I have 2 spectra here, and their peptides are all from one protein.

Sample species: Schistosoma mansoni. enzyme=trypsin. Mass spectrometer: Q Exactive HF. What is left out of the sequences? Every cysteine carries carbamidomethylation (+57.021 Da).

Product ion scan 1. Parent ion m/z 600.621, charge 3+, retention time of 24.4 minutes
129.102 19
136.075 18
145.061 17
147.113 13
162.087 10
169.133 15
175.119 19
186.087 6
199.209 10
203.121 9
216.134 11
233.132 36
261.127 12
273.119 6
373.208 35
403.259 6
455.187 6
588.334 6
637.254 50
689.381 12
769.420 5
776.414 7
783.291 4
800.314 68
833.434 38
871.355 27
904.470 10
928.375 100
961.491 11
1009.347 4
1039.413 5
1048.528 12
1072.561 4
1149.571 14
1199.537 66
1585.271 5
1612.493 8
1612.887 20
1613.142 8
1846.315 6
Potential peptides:
1. M[Oxidation]LGM[Oxidation]SVTSGAGSTSKPEK, almost certain, 99%
Interpreted peaks: y1+ (147.113) | y3+ (373.208) | y5+ (588.334) | y6+ (689.381) | y7+ (776.414) | y8+ (833.434) | y9+ (904.470) | y10+ (961.491) | y11+ (1048.528) | y12+ (1149.571) | b2+ (261.127) | y1-H2O+ (129.102) | a2+ (233.132) | GAG internal (186.087)
Another precursor seems to contribute: SGQGAYGNMCR, charge 2, m/z 600.75; its peaks: b2+ (145.061) | y1+ (175.119) | b3+ (273.119) | y5+ (637.254) | y6+ (800.314) | y7+ (871.355) | y8+ (928.375)

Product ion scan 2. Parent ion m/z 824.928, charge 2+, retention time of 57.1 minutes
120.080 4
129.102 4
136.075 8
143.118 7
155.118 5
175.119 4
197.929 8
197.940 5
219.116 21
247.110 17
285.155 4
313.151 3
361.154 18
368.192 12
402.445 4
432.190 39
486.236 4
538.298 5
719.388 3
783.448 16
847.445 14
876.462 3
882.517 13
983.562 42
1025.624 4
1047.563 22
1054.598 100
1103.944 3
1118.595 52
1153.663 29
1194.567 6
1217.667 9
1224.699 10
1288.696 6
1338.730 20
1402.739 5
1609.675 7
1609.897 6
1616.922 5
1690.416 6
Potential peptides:
1. M[Oxidation]VNAVATVQNVIM[Oxidation]AR, almost certain, 99%
Interpreted peaks: y1+ (175.119) | y6+ (719.388) | y7+ (847.445) | y9+ (1047.563) | y10+ (1118.595) | y11+ (1217.667) | y12+ (1288.696) | y13+ (1402.739) | b2+ (247.110) | b3+ (361.154) | b4+ (432.190) | y7-CH4SO+ (783.448) | y8-CH4SO+ (882.517) | y9-CH4SO+ (983.562) | y10-CH4SO+ (1054.598) | y11-CH4SO+ (1153.663) | y12-CH4SO+ (1224.699) | b4-CH4SO+ (368.192) | b6-CH4SO+ (538.298) | a2+ (219.116) | VNA internal (285.155)

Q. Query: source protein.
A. LLGL domain-containing protein (A0A5K4FD99).

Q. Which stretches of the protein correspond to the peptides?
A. MVNAVATVQNVIMAR (832-846), MLGMSVTSGAGSTSKPEK (1130-1147).

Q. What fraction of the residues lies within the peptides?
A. Covered: 33 of 1431 residues = 2%.